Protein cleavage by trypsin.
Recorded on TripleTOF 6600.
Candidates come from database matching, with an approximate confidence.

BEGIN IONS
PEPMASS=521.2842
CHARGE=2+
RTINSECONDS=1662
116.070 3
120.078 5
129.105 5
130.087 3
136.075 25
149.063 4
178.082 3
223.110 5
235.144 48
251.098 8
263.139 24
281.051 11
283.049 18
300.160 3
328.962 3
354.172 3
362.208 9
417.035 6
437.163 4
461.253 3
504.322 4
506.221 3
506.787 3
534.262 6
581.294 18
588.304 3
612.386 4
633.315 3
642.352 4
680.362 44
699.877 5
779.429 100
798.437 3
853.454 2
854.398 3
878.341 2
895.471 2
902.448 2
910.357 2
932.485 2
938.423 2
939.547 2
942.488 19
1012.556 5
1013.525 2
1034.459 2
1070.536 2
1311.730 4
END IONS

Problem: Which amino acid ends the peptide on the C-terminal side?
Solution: Lysine [K].

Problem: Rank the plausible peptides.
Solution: {"VYVVGDYVK": "firm"}

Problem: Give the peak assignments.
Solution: 581.294 is y5, 680.362 is y6, 779.429 is y7, 942.488 is y8, 263.139 is b2, 362.208 is b3, 130.087 is y1-NH3, 235.144 is a2, 136.075 is Y immonium

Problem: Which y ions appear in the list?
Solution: y5, y6, y7 and y8.

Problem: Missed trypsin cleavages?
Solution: No.

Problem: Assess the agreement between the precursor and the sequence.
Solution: Compared with the calculated m/z (521.2844), the error amounts to -0.4 ppm.

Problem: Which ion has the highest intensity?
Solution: It is y7 at m/z 779.429: the last 7 residues (VVGDYVK), charge 1+.